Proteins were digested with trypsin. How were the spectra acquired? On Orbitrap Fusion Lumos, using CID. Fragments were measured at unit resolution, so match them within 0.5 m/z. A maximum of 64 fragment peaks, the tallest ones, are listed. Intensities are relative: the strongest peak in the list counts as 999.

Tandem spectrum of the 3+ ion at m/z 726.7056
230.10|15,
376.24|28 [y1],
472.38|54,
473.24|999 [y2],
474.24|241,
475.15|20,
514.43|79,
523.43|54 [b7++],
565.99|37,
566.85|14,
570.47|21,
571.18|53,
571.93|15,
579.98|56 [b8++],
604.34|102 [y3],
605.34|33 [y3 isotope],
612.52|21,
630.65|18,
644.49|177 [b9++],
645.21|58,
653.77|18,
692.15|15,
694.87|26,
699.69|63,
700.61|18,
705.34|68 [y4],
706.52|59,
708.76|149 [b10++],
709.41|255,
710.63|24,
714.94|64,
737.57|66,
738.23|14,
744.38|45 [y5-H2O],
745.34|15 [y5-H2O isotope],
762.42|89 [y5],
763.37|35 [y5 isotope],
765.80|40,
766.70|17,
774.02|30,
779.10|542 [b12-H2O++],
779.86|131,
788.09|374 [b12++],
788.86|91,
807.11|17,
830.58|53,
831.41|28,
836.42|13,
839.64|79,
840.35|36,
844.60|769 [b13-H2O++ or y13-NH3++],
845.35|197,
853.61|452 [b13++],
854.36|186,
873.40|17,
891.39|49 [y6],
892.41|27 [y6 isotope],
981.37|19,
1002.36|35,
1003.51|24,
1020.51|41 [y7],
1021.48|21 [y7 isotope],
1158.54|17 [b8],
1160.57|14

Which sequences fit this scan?
[+229.1629]-LMHM[+15.9949]ADTIEEGTMPK[+229.1629] (prob. 0.85); [+229.1629]-LM[+15.9949]HMADTIEEGTMPK[+229.1629] (prob. 0.15)

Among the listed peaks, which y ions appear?
y1, y2, y3, y4, y5, y6 and y7.